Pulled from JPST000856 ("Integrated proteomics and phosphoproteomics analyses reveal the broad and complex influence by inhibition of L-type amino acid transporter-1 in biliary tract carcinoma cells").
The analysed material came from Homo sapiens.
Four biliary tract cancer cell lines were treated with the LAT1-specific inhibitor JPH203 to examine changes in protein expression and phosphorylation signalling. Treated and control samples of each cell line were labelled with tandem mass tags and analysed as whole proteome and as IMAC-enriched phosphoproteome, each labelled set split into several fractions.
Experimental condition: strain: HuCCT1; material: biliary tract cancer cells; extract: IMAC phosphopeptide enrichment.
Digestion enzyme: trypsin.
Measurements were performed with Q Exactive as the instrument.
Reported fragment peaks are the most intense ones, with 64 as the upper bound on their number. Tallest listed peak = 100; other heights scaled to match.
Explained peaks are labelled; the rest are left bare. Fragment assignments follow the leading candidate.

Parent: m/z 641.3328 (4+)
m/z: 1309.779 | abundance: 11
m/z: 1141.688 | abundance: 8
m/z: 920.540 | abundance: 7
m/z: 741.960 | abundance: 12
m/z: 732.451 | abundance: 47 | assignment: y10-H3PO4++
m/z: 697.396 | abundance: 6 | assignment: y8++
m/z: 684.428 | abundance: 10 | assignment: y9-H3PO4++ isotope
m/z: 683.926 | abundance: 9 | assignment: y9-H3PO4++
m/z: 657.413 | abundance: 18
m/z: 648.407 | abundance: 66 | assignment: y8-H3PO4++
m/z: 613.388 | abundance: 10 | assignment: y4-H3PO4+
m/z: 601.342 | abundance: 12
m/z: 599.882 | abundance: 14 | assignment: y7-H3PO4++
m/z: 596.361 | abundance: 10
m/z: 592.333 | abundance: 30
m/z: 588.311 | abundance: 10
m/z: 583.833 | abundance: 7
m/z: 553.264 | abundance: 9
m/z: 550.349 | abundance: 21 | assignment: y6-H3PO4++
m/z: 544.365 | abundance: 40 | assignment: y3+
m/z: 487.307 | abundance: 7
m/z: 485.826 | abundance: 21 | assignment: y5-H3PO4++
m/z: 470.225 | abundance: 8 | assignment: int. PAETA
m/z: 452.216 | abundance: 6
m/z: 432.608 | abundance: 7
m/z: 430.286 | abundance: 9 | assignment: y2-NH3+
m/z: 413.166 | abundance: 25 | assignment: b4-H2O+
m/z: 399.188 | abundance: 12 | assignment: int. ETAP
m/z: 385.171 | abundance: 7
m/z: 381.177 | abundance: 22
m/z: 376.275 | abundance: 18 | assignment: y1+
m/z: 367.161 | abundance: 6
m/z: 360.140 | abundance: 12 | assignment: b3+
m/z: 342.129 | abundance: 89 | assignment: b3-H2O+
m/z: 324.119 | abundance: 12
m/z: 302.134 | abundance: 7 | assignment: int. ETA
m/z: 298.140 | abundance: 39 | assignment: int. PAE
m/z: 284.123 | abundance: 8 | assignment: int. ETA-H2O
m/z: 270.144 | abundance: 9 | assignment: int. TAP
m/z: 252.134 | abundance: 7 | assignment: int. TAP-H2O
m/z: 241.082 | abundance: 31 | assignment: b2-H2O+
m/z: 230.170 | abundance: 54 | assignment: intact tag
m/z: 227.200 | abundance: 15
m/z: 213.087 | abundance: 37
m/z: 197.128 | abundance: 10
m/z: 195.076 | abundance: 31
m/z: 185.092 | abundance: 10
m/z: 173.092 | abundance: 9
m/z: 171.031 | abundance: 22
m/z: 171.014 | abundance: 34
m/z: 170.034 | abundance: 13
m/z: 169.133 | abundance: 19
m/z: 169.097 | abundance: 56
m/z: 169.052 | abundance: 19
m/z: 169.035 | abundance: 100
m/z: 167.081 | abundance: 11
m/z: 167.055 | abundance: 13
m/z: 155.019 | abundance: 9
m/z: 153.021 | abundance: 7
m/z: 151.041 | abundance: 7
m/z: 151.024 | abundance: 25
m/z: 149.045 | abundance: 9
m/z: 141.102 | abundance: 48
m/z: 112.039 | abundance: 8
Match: [Acetyl]-SETAPAETATPAPVEK[TMT6plex]S[Phospho]PAK[TMT6plex]
Assignment confidence: high
Close rivals: none close
PTMs: acetylation on the N-terminus, a TMT 6/10/11-plex tag on K16, phosphorylation on S17 and a TMT 6/10/11-plex tag on K20
Chemical formula: C103[13C]8H183N24[15N]2O40P
Error: -0.4 ppm
Matched intensity: 44%
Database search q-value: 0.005
Taxon: Homo sapiens
Stretches of unproven order: S1-T3, A4-A12, P13-S17, P18-A19